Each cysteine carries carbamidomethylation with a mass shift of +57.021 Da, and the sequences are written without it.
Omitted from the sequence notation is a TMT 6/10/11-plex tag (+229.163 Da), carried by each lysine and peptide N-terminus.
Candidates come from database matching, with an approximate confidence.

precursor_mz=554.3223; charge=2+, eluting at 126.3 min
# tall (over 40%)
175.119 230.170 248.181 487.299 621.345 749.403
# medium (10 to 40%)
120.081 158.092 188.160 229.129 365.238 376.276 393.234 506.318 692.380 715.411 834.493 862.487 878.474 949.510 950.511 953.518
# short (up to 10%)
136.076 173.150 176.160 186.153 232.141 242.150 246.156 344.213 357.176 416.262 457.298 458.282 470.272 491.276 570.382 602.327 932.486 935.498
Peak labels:
175.119 → y1
246.156 → y2
416.262 → y4
487.299 → y5
602.327 → y6
715.411 → y7
393.234 → b1
506.318 → b2
621.345 → b3
692.380 → b4
749.403 → b5
862.487 → b6
158.092 → y1-NH3
229.129 → y2-NH3
470.272 → y5-NH3
365.238 → a1
834.493 → a6
242.150 → AGL internal
357.176 → LDAG internal
136.076 → imm Y
230.170 → cleaved tag
What it could be:
1) YLDAGLAR, probability 99%
Mods: only the fixed ones | Calculated mass: 1106.6287 Da | Explained intensity: 68% | Cleavages seen: 7 of 7 | Neutral mass: 1106.630 Da | Order not fixed by the main ion series: none

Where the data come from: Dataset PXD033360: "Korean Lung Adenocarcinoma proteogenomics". The sample under study is from Homo sapiens. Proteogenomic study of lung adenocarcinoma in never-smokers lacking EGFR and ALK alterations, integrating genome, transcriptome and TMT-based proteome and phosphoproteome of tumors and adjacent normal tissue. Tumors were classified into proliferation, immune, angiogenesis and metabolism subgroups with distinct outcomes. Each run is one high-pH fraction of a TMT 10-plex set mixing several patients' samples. Cleavage enzyme: trypsin. The mass spectrometer used was Q Exactive, with HCD as the fragmentation method.